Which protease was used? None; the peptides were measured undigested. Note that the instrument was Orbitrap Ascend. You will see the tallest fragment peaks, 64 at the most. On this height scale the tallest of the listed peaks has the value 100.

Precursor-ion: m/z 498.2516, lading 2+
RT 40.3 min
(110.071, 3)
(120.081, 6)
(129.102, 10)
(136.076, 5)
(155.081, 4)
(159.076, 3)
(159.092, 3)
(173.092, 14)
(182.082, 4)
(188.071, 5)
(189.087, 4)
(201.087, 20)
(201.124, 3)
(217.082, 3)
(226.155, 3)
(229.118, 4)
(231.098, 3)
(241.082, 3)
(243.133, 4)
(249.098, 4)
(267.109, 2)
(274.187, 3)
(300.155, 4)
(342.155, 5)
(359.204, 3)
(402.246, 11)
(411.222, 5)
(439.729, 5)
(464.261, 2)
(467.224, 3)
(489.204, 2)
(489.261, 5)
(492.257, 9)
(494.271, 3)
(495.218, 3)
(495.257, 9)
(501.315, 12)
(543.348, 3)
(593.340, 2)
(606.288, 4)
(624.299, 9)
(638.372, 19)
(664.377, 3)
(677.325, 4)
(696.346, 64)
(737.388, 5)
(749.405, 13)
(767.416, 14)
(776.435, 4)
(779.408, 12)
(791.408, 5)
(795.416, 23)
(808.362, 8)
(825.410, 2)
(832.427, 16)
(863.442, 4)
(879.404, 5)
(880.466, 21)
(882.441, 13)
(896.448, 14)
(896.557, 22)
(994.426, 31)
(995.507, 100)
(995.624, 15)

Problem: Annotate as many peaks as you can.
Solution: [(110.071, "immonium H"), (159.092, "immonium W"), (173.092, "a2"), (201.087, "b2"), (300.155, "b3"), (342.155, "y2"), (492.257, "int(PKEH)"), (696.346, "y5"), (791.408, "b7"), (795.416, "y6")]

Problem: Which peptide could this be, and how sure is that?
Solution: AEVPKEHW
P(correct): 0.98

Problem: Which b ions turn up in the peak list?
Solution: b2, b3 and b7.

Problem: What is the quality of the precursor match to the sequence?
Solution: Error +1.4 ppm vs. calculated m/z 498.2509.